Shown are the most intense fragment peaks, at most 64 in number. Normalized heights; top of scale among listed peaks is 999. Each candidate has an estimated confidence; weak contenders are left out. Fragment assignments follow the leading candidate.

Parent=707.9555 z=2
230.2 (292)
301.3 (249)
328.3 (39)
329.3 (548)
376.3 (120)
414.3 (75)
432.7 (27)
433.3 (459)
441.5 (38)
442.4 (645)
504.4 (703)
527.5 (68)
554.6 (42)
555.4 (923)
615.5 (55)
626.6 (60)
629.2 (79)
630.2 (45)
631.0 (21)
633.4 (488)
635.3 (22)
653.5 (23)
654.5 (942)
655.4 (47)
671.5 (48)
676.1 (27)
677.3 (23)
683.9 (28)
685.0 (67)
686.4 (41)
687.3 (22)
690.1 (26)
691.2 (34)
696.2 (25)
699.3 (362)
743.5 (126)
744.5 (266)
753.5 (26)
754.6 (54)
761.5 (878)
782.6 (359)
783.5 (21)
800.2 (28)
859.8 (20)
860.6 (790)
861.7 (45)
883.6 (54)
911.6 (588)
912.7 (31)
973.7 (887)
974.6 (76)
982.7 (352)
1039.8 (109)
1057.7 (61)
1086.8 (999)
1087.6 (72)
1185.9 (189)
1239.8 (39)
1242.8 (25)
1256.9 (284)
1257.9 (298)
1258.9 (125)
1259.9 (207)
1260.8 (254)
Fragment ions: 376.3 y1; 433.3 y2; 504.4 y3; 633.4 y4; 761.5 y5; 860.6 y6; 973.7 y7; 1086.8 y8; 329.3 b1; 442.4 b2; 555.4 b3; 654.5 b4; 782.6 b5; 911.6 b6; 982.7 b7; 1039.8 b8; 615.5 y4-H2O; 743.5 y5-H2O; 744.5 y5-NH3; 301.3 a1; 414.3 a2; 527.5 a3; 626.6 a4; 754.6 a5; 699.3 precursor-H2O^2; 655.4 b4 isotope; 783.5 b5 isotope; 861.7 y6 isotope; 912.7 b6 isotope; 974.6 y7 isotope; 1087.6 y8 isotope
Call: (+229.16)-VILVQEAGK(+229.16)
Confidence in the match: confident
Calculated monoisotopic mass: 1413.8961 Da; Precursor mass error: +0.2 ppm; Share of listed intensity explained: 82%; Bond coverage: 8 of 8; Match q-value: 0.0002; Protein match: Protein ECT2 (ECT2, Q9H8V3); Residues whose order the peaks leave open: none

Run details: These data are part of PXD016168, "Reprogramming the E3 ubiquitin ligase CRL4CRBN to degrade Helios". Biological source: Homo sapiens. Experimental condition: run type: fraction series; strain: Jurkat; material: cells; health: T-cell acute lymphoblastic leukemia cell line; time: 4 hours; tmt channels: vehicle (DMSO) x3, ALV1 1 µM, ALV2 1 µM; fraction: 16. Digest: trypsin. Spectra were recorded on Orbitrap Fusion Lumos using CID fragmentation. Fragments were measured at unit resolution, so match them within 0.5 m/z.